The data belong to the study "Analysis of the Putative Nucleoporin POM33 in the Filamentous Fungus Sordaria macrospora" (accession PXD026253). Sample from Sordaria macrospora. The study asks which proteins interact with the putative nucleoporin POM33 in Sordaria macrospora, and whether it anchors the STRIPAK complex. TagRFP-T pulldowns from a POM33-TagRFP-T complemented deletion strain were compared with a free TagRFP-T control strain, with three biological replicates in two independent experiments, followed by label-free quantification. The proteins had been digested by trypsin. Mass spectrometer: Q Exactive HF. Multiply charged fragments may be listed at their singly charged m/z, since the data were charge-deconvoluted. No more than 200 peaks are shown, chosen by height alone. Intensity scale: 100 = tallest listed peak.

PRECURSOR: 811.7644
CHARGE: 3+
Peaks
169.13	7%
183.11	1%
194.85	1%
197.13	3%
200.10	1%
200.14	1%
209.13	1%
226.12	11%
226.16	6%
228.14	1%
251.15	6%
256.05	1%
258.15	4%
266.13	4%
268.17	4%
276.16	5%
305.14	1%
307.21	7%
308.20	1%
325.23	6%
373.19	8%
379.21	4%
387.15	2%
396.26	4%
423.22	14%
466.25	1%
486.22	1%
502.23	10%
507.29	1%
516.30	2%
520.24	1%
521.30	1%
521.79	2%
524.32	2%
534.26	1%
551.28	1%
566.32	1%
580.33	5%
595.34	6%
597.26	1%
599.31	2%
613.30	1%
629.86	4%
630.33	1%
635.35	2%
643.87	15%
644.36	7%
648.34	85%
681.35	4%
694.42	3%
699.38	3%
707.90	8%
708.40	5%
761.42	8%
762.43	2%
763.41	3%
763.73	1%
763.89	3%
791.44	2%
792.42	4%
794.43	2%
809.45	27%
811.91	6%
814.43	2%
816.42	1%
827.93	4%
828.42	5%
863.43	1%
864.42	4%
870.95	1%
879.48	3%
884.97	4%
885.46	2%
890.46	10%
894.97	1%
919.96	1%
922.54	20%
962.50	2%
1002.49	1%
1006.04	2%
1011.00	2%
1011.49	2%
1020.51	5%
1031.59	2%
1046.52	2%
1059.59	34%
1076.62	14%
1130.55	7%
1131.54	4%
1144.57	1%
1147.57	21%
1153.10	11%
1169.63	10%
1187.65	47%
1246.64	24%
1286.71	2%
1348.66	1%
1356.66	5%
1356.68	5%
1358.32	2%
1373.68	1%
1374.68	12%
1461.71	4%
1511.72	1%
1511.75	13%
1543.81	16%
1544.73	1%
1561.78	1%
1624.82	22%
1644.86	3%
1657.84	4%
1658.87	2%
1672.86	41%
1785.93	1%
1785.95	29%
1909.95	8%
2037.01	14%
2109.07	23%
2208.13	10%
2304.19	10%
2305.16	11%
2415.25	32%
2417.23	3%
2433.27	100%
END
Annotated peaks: 276.16 y2; 423.22 y3; 551.28 y4; 648.34 y5; 761.42 y6; 890.46 y7; 1147.57 y9; 1246.64 y10; 1374.68 y11; 1511.75 y12; 1624.82 y13; 919.96 y15++; 1909.95 y16; 2109.07 y18; 2208.13 y19; 2305.16 y20; 1153.10 y20++; 226.16 b2; 325.23 b3; 396.26 b4; 524.32 b5; 694.42 b7; 809.45 b8; 922.54 b9; 1059.59 b10; 1187.65 b11; 1286.71 b12; 643.87 b12++; 707.90 b13++; 1543.81 b14; 1672.86 b15; 1785.95 b16; 1006.04 b18++; 258.15 y2-H2O; 534.26 y4-NH3; 630.33 y5-H2O; 1002.49 y8-NH3; 1130.55 y9-NH3; 1356.68 y11-H2O; 1011.00 y17-NH3++; 1046.52 y18-NH3++; 1144.57 y20-NH3++; 209.13 b2-NH3; 307.21 b3-H2O; 308.20 b3-NH3; 507.29 b5-NH3; 791.44 b8-H2O; 792.42 b8-NH3; 521.30 b10-H2O++; 521.79 b10-NH3++; 1169.63 b11-H2O; 635.35 b12-NH3++; 699.38 b13-NH3++; 763.41 b14-H2O++; 763.89 b14-NH3++; 827.93 b15-H2O++; 828.42 b15-NH3++; 884.97 b16-NH3++; 1644.86 a15; 2433.27 precursor; 169.13 int PV-CO; 197.13 int PV; 200.10 int AQ; 200.14 int QV-CO; 226.12 int PQ; 228.14 int QV; 251.15 int LH; 266.13 int HQ; 268.17 int PVA; 373.19 int PQF; 379.21 int LHQ; 387.15 int QEE; 486.22 int VQEE; 502.23 int PQFE
Matches: {"KPVAQAVDLHQVQEEIPQFEK": "99%"}
Mass error: +0.6 ppm
Share of listed intensity explained: 81%
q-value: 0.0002
Order taken from the database: E20-K21